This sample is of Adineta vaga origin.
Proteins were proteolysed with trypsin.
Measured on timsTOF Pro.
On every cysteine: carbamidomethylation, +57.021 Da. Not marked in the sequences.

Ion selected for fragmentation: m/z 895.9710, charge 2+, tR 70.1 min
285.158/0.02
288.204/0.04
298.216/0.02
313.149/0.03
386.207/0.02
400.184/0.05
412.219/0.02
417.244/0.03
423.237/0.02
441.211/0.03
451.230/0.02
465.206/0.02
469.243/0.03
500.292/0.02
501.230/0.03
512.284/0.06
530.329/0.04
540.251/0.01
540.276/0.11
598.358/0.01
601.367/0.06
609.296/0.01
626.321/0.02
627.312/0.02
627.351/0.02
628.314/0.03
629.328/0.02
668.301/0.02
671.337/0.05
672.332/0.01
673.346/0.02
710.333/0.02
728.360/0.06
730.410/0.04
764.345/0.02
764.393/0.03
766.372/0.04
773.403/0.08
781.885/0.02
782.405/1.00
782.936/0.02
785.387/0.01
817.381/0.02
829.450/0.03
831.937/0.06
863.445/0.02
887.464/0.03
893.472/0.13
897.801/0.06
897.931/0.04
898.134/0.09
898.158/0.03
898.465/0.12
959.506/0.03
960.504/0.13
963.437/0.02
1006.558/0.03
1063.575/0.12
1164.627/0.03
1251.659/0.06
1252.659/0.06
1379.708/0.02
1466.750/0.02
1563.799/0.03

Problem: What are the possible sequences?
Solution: AGVPSGASTGIYEALELR
Confidence in the match: confident, 99%

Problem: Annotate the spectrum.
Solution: y2 (288.204), internal PSGA (313.149), internal PSGAS (400.184), b5 (412.219), y3 (417.244), b6-H2O (451.230), b6 (469.243), internal PSGAST (501.230), a7 (512.284), y4 (530.329), b7 (540.276), y5 (601.367), b8-H2O (609.296), b8 (627.312), b9 (728.360), y6 (730.410), y15-H2O++ (773.403), y15++ (782.405), b10 (785.387), y16++ (831.937), p-NH3++ (887.464), y7 (893.472), b11 (898.465), y8 (1006.558), y9 (1063.575), y10 (1164.627), y11 (1251.659), y11 isotope (1252.659), y13 (1379.708), y14 (1466.750), y15 (1563.799)

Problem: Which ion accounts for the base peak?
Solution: Peak m/z 782.405 -> y15++: the last 15 residues (PSGASTGIYEALELR), charge 2+.

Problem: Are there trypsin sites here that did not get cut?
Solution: No, none.